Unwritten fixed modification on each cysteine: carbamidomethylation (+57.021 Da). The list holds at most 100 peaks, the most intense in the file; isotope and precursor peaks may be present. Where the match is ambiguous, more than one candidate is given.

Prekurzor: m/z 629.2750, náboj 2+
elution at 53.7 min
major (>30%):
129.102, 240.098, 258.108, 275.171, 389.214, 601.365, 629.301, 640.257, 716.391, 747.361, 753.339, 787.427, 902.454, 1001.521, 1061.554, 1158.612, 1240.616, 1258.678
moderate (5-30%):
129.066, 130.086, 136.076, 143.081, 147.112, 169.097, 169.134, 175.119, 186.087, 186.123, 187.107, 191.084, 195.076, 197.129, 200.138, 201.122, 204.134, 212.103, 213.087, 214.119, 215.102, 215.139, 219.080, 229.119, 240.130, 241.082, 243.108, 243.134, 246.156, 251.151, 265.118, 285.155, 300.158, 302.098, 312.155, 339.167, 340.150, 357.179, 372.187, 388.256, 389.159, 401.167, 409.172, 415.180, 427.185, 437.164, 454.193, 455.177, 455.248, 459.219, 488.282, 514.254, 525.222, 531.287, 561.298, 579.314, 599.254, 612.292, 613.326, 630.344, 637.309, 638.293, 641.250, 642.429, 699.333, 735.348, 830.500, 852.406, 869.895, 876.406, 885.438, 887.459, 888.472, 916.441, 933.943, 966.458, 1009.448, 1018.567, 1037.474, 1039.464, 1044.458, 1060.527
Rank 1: SMYEGELSDAR
Confidence: very likely, 90%
Other candidates: none in contention
Elemental formula: C51H80N14O21S
Monoisotopic mass: 1256.5343 Da
Error: +0.9 ppm
Explained intensity: 10%
Bonds covered: 6 of 10
Protein match: LTD domain-containing protein (g.39351, A0A1B6EN38)
Observed mass: 1256.535 Da
Residues the ladder does not order: S1-M2, G5-E6, L7-D9
Assignments: {"136.076": "Y immonium", "175.119": "y1", "191.084": "a2", "219.080": "b2", "246.156": "y2", "561.298": "y5", "747.361": "y7", "876.406": "y8", "1039.464": "y9"}
Probable co-eluting peptide: QEVDADLVNAGK [z=2] - y1 147.112, y2 204.134, b2 258.108, y3 275.171, b3 357.179, y4 389.214, y5 488.282, y6 601.365, y7 716.391, y8 787.427, y9 902.454, y10 1001.521

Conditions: Experimental condition: organism: Cuerna striata; material: spermatostyles (pooled from several males); extract: SDS-PAGE gel slice, in-gel tryptic digest; fraction: gel slice 3. Proteolytic enzyme: trypsin. Instrument = Orbitrap Fusion Lumos.